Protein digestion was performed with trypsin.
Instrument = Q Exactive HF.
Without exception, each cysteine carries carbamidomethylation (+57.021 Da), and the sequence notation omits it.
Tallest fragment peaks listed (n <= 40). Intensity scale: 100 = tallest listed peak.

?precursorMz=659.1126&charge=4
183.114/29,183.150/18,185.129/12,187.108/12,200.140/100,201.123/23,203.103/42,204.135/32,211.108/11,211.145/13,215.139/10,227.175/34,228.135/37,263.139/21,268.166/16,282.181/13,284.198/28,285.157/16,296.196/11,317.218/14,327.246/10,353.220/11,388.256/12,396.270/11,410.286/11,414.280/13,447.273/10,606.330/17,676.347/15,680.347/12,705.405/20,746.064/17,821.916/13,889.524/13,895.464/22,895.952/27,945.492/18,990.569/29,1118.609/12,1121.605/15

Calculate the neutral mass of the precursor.
Taking the proton mass 1.00728 off the m/z and then multiplying by 4 gives 2632.421 Da.

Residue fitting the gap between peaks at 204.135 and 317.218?
That is a gap of 113.083, so it matches leucine or isoleucine (L/I) (residue mass 113.084).

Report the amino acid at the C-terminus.
Lysine (K).

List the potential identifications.
1. NLGIPLHVFGPETHMTAIVSMALGK (99%)

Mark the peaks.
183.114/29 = unassigned,183.150/18 = int. IP-CO,185.129/12 = int. AI,187.108/12 = y2-NH3,200.140/100 = a2,201.123/23 = unassigned,203.103/42 = unassigned,204.135/32 = y2,211.108/11 = b2-NH3,211.145/13 = int. IP,215.139/10 = unassigned,227.175/34 = unassigned,228.135/37 = b2,263.139/21 = unassigned,268.166/16 = int. GIP,282.181/13 = unassigned,284.198/28 = int. LGI,285.157/16 = b3,296.196/11 = unassigned,317.218/14 = y3,327.246/10 = unassigned,353.220/11 = unassigned,388.256/12 = y4,396.270/11 = unassigned,410.286/11 = unassigned,414.280/13 = unassigned,447.273/10 = int. PLHV,606.330/17 = y6,676.347/15 = unassigned,680.347/12 = y13(2+),705.405/20 = y7,746.064/17 = y21(3+),821.916/13 = y16(2+),889.524/13 = y9,895.464/22 = y17(2+),895.952/27 = unassigned,945.492/18 = unassigned,990.569/29 = y10,1118.609/12 = unassigned,1121.605/15 = y11

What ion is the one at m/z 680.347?
The peak at m/z 680.347 is assigned to y13(2+), which represents the last 13 residues (THMTAIVSMALGK), charge 2+.

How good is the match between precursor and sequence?
Theoretical m/z 659.1040; mass error +13.0 ppm.

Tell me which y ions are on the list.
y2, y3, y4, y6, y7, y9, y10, y11, y13, y16, y17 and y21.

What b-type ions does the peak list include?
b2 and b3.